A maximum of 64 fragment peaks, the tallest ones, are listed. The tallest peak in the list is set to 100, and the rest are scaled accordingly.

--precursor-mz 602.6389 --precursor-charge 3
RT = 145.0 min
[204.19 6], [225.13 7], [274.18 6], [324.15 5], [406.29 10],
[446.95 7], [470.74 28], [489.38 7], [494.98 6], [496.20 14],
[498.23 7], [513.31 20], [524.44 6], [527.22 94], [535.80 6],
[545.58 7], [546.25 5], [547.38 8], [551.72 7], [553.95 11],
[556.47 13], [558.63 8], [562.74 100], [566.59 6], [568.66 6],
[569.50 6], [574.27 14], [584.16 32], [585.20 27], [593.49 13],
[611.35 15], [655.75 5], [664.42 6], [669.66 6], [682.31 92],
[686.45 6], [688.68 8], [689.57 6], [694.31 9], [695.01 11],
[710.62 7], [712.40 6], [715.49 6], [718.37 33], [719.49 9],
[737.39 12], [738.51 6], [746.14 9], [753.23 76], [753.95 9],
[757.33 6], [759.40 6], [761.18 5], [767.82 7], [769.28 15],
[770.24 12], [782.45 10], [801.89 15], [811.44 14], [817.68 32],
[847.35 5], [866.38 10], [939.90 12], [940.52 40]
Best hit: (+57.02)-MIAPVLEELAADYEGK
Estimated confidence: possible, 45%
Other candidates: MIAPVLE(+57.02)ELAADYEGK, unlikely, 10%
The site of the modification is ambiguous.
Fragment assignments, taking the likeliest candidate: y2 204.19 | a2 274.18 | b8++ 470.74 | y4 496.20 | y9++ 498.23 | b9++ 527.22 | b10-H2O++ or y10-H2O++ 553.95 | y10++ or b10++ 562.74 | y5 611.35 | y6 682.31 | b13++ 737.39 | y7 or y14++ 753.23 | b14++ 801.89 | b7 811.44 | y8 866.38 | b8 940.52

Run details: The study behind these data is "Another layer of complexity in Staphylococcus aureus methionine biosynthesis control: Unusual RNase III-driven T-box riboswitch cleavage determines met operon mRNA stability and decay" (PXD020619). Biological source: Staphylococcus aureus subsp. aureus str. Newman. Enzyme: trypsin. Fragmented by CID. Fragment m/z values are accurate only to about 0.5.